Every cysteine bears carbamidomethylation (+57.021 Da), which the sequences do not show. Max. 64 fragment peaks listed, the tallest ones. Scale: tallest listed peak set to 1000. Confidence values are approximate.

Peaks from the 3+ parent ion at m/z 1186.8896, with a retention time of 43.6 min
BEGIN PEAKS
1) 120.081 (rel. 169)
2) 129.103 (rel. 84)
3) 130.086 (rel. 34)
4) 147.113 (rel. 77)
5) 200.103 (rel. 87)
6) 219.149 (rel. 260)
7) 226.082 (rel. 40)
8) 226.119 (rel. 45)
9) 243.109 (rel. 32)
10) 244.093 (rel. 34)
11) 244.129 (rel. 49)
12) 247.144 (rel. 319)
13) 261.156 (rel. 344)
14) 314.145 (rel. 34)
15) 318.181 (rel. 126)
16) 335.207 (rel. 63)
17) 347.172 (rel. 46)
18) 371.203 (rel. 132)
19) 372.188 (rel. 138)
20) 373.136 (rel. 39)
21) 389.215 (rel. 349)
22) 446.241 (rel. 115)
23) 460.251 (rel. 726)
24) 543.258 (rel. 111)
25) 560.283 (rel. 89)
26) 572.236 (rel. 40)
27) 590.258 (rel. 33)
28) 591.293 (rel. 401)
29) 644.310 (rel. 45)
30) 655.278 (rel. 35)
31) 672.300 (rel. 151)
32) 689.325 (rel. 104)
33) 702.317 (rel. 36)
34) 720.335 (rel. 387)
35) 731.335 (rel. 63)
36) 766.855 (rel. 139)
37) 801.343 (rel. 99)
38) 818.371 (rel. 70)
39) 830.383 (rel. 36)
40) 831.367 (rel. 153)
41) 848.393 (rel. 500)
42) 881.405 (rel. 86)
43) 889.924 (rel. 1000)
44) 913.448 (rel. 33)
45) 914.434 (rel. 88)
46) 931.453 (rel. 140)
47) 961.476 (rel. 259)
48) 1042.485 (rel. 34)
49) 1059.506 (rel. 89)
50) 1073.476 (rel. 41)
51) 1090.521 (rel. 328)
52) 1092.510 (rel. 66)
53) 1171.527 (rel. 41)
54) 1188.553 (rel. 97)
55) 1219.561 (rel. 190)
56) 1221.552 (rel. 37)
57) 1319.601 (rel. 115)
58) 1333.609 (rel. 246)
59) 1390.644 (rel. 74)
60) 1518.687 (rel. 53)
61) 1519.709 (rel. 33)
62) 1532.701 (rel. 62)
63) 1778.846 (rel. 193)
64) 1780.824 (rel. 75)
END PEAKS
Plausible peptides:
1. (ac)-HHLEDCQYSQALKKVFAQNEEIQEMAQNK	0.90
Chemical formula: C152H236N44O51S2
Intensity explained: 82%
Backbone bonds with an ion: 14 of 28
Protein: Anterior gradient protein 3 (AGR3, Q8TD06)
Species: Homo sapiens
Neutral mass: 3557.647 Da
Residues whose order the peaks leave open: H1-K14, V15-F16
Assigned peaks:
- 120.08: immonium F
- 129.10: y1-H2O
- 130.09: y1-NH3
- 147.11: y1
- 200.10: int QA
- 219.15: int VF-CO
- 226.08: int NE-H2O
- 243.11: int QN
- 244.09: int NE
- 244.13: y2-NH3
- 247.14: int VF
- 261.16: y2
- 314.15: int AQN
- 318.18: int VFA
- 347.17: int FAQ
- 371.20: y3-H2O
- 372.19: y3-NH3
- 373.14: int NEE
- 389.22: y3
- 446.24: int VFAQ
- 460.25: y4
- 591.29: y5
- 702.32: y6-H2O
- 720.34: y6
- 731.34: y12++
- 766.86: y13++
- 818.37: b13-NH3++
- 830.38: y7-H2O
- 831.37: y7-NH3
- 848.39: y7
- 881.41: y15-NH3++
- 889.92: y15++
- 931.45: b15-H2O++
- 961.48: y8
- 1090.52: y9
- 1219.56: y10
- 1333.61: y11
- 1532.70: y13
- 1778.85: y15

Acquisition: Sample species: Homo sapiens. Precursor fragmentation: HCD.